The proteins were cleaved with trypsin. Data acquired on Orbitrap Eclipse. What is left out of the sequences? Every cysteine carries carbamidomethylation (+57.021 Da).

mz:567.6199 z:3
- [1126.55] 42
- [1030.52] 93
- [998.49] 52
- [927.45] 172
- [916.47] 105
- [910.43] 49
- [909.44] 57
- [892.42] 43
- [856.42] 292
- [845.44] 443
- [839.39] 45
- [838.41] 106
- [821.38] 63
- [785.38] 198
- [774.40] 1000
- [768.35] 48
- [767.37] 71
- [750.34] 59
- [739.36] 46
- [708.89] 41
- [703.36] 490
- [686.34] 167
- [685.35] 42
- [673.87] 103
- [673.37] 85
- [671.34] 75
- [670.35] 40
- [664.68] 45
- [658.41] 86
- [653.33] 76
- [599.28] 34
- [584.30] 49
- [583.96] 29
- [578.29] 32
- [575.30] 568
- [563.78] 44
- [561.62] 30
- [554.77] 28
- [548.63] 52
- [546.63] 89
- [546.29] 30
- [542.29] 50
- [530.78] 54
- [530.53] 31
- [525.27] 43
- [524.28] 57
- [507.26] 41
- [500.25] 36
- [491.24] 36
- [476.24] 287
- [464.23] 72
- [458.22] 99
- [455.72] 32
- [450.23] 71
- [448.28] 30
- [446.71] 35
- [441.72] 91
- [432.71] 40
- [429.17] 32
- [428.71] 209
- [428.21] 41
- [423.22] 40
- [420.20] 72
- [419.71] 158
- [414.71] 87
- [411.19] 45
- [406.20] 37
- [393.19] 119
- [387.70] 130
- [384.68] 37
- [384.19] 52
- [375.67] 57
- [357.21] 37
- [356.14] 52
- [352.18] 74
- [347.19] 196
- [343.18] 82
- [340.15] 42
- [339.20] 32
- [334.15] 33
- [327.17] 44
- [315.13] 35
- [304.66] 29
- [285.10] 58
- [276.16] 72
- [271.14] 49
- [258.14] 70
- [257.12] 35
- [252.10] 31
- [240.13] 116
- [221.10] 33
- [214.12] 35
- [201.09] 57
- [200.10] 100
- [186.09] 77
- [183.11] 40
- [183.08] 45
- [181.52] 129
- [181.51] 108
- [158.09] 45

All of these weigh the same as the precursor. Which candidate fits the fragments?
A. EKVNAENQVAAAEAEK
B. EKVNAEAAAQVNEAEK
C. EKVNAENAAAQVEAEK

C.

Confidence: 0.99
Peak assignments: internal-NA-CO (158.09) | internal-AE-H2O (183.08) | internal-NA (186.09) | internal-AQ (200.10) | internal-AE (201.09) | internal-VN (214.12) | b2-H2O (240.13) | internal-NAA (257.12) | b2 (258.14) | internal-AAQ (271.14) | y2 (276.16) | internal-NAE (315.13) | b6-H2O 2+ (327.17) | b3-H2O (339.20) | y6-H2O 2+ (343.18) | y3 (347.19) | y6 2+ (352.18) | b3 (357.21) | b7-H2O 2+ (384.19) | b7-NH3 2+ (384.68) | y7 2+ (387.70) | b7 2+ (393.19) | b8-H2O 2+ (419.71) | b8-NH3 2+ (420.20) | y8 2+ (423.22) | internal-AQVE (428.21) | b8 2+ (428.71) | internal-NAEN (429.17) | b9-NH3 2+ (455.72) | y4-H2O (458.22) | b9 2+ (464.23) | y4 (476.24) | b10-NH3 2+ (491.24) | b5-H2O (524.28) | b5-NH3 (525.27) | b5 (542.29) | b11-H2O 2+ (554.77) | parent-H2O 3+ (561.62) | b11 2+ (563.78) | y5 (575.30) | b6-H2O (653.33) | b6 (671.34) | y6-H2O (685.35) | y6-NH3 (686.34) | y6 (703.36) | b7-H2O (767.37) | b7-NH3 (768.35) | y7 (774.40) | b7 (785.38) | b8-H2O (838.41) | b8-NH3 (839.39) | y8 (845.44) | b8 (856.42) | b9-H2O (909.44) | b9-NH3 (910.43) | y9 (916.47) | b9 (927.45) | b10 (998.49) | y10 (1030.52) | b11 (1126.55)